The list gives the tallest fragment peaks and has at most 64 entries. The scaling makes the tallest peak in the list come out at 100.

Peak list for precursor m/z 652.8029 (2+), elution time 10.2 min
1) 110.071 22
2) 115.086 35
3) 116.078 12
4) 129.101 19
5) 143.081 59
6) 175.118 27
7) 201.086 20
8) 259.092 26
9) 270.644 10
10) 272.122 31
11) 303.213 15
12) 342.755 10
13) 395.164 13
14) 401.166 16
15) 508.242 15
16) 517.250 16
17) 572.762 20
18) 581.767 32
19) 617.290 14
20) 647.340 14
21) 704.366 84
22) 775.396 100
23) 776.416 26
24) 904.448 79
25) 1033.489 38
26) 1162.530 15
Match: AAEEEAGSEQKR
Confidence: 99%
Competing matches: none close
Precursor mass error: -7.0 ppm
Share of listed intensity explained: 85%
Neutral mass: 1303.591 Da
Matched peaks:
  115.09 a2
  143.08 b2
  175.12 y1
  201.09 AE internal
  259.09 EE internal
  272.12 b3
  303.21 y2
  401.17 b4
  508.24 y9-H2O^2
  517.25 y9^2
  572.76 y10-H2O^2
  581.77 y10^2
  617.29 y11^2
  647.34 y5
  704.37 y6
  775.40 y7
  904.45 y8
  1033.49 y9
  1162.53 y10

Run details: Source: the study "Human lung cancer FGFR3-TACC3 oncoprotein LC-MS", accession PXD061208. Sample organism: Homo sapiens. The study looks for interaction partners that may mediate oncogenesis driven by the FGFR3-TACC3 fusion in lung cancer. FLAG immunoprecipitates from A549 cells expressing FGFR3 or one of two FGFR3-TACC3 fusion variants (FTS, FTL) were analysed by label-free quantitative proteomics. Recorded for this sample: strain: A549; material: cell lysate immunoprecipitate; extract: anti-FLAG immunoprecipitation. The protein sample was treated with trypsin for digestion. Fragmentation: HCD; instrument: Orbitrap Exploris 480.